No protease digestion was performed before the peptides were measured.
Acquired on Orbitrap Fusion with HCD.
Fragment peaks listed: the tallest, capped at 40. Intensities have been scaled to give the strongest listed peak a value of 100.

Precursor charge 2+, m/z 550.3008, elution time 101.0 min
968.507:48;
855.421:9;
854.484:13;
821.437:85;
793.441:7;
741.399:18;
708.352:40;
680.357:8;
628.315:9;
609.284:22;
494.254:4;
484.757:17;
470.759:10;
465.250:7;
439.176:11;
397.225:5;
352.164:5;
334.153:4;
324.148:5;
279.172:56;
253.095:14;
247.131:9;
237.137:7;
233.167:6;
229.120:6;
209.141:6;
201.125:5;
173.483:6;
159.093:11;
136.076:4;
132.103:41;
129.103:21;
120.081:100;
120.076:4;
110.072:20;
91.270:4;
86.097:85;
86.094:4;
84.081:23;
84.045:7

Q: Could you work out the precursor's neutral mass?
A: 1098.587 Da = 2 × (m/z − 1.00728).

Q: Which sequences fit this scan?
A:
  GLWHDVIFI (firm)

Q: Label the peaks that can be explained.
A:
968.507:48 [b8];
855.421:9 [unassigned];
854.484:13 [unassigned];
821.437:85 [b7];
793.441:7 [a7];
741.399:18 [unassigned];
708.352:40 [b6];
680.357:8 [a6];
628.315:9 [unassigned];
609.284:22 [b5];
494.254:4 [b4];
484.757:17 [b8^2+];
470.759:10 [unassigned];
465.250:7 [y7^2+];
439.176:11 [int WHD];
397.225:5 [unassigned];
352.164:5 [int HDV];
334.153:4 [unassigned];
324.148:5 [int WH];
279.172:56 [y2];
253.095:14 [int HD];
247.131:9 [unassigned];
237.137:7 [unassigned];
233.167:6 [unassigned];
229.120:6 [unassigned];
209.141:6 [unassigned];
201.125:5 [unassigned];
173.483:6 [unassigned];
159.093:11 [imm. W];
136.076:4 [unassigned];
132.103:41 [y1];
129.103:21 [unassigned];
120.081:100 [imm. F];
120.076:4 [unassigned];
110.072:20 [imm. H];
91.270:4 [unassigned];
86.097:85 [imm. L/I];
86.094:4 [unassigned];
84.081:23 [unassigned];
84.045:7 [unassigned]

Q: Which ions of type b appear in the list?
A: b4, b5, b6, b7 and b8.

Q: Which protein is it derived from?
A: Laminin subunit alpha-4 (LAMA4, Q16363), residues 1551 to 1559.

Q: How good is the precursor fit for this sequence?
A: Expected m/z 550.3004; deviation +0.8 ppm.

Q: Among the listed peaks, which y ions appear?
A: y1, y2 and y7.